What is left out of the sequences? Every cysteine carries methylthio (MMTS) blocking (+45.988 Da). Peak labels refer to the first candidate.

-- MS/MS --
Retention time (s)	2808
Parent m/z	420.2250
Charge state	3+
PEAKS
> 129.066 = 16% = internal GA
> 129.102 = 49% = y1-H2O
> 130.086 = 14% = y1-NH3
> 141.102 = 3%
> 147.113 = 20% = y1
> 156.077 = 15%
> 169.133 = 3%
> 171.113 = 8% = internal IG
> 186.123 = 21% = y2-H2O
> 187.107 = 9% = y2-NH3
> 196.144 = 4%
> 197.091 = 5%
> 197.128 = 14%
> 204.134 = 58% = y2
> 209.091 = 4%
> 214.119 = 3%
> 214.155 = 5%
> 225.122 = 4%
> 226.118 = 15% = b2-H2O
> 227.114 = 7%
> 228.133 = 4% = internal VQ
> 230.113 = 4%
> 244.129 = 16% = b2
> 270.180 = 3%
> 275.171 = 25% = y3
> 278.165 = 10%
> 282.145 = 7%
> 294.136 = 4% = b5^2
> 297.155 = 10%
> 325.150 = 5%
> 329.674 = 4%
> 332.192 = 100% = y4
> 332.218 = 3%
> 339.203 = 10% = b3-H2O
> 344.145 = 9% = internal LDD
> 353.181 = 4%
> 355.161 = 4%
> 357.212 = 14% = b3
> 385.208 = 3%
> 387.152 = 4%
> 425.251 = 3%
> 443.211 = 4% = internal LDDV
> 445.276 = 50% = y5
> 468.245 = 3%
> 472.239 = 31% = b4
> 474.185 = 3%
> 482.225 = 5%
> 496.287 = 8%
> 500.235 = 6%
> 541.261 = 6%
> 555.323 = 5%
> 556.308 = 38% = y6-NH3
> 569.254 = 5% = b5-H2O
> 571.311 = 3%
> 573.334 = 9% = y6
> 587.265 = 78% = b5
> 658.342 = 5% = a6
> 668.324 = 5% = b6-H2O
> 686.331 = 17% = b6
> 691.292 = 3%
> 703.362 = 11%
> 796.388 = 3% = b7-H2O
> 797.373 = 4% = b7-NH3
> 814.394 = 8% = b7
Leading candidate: DKLDDVQIGAGK
Confidence: firm
Modifications: none
Precursor error: -2.6 ppm
Explained intensity: 78%
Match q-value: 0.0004
Source protein: Uncharacterized protein (AXG93_3102s1480, A0A176W9S1)
Position in protein: 3-14
Precursor neutral mass: 1257.653 Da
Specificity: one end was not made by the enzyme
Order not fixed by the main ion series: D1-K2

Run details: Taxon: Marchantia polymorpha. Protease used: trypsin. Mass spectrometer: Orbitrap Exploris 480. Fragmentation method: HCD.